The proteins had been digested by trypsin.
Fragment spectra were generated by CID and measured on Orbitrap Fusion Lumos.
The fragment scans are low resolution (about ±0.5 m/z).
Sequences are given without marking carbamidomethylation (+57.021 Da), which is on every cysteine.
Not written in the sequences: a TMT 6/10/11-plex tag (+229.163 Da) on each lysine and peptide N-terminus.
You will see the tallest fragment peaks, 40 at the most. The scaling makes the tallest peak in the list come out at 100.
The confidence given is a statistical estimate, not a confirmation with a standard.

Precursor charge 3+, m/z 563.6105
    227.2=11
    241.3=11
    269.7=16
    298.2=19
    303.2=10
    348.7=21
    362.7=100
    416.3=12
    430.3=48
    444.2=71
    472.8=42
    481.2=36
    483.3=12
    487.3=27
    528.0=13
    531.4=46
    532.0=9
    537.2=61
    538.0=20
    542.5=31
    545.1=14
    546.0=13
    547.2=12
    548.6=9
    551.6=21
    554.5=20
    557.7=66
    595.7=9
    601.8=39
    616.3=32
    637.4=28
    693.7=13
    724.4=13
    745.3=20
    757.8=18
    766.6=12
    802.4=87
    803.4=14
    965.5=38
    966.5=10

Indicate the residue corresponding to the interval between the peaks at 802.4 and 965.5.
Taking the difference yields 163.1, in agreement with tyrosine (Y), residue mass 163.1.

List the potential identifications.
GGHGGEYGEEALQR (99%)

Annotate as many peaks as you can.
b3^2	241.3
b4^2	269.7
b5^2	298.2
y2	303.2
b6^2	362.7
y3	416.3
b7^2	444.2
b8^2	472.8
b3	481.2
y8^2	483.3
y4	487.3
b9^2	537.2
prec-H2O^3	557.7
y11-H2O^2	595.7
b10^2	601.8
y5	616.3
b11^2	637.4
b6	724.4
y6	745.3
b13^2	757.8
y7	802.4
y7 M+1	803.4
y8	965.5
y8 M+1	966.5

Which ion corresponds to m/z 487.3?
The peak at m/z 487.3 is assigned to y4, which represents the last 4 residues (ALQR), charge 1+.

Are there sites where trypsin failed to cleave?
No site was missed.